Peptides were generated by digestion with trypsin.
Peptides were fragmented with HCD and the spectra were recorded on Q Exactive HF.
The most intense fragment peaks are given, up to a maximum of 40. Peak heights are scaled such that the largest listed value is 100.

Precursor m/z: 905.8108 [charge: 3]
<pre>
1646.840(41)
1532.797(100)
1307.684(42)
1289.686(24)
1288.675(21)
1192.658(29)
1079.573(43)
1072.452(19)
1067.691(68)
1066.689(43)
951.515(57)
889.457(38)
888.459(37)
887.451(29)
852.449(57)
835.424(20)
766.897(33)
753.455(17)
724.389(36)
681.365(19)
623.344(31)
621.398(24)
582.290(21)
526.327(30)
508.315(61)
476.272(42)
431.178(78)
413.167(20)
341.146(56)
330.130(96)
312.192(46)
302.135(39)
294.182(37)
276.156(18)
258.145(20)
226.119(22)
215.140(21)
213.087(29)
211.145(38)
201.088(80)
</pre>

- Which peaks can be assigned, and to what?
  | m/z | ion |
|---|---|
| 201.088 | b2 |
| 211.145 | int PI |
| 215.140 | int IT |
| 226.119 | int PQ |
| 258.145 | y2-H2O |
| 276.156 | y2 |
| 294.182 | int TPI-H2O |
| 302.135 | a3 |
| 312.192 | int TPI |
| 330.130 | b3 |
| 341.146 | int PQD |
| 413.167 | b4-H2O |
| 431.178 | b4 |
| 476.272 | y4 |
| 526.327 | int PITLT |
| 582.290 | int PQDLQ |
| 623.344 | y5 |
| 724.389 | y6 |
| 766.897 | y13 2+ |
| 835.424 | y7-NH3 |
| 852.449 | y7 |
| 951.515 | y8 |
| 1079.573 | y9 |
| 1192.658 | y10 |
| 1289.686 | y11-H2O |
| 1307.684 | y11 |
| 1532.797 | y13 |
| 1646.840 | y14 |

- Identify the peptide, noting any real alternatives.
  [Acetyl]-SAETPITLTINPQDLQVQTFTVEK
Match confidence: very strong

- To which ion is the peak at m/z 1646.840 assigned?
  The ion at m/z 1646.840 is y14, corresponding to the last 14 residues (NPQDLQVQTFTVEK), charge 1+.

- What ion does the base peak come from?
  The peak at m/z 1532.797 is assigned to y13, which represents the last 13 residues (PQDLQVQTFTVEK), charge 1+.

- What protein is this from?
  Catenin alpha-3 isoform X2 (A0A480P2K9), residues 13 to 36 (not unique: other genes encoding it, 9).

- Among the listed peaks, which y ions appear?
  y2, y4, y5, y6, y7, y8, y9, y10, y11, y13 and y14.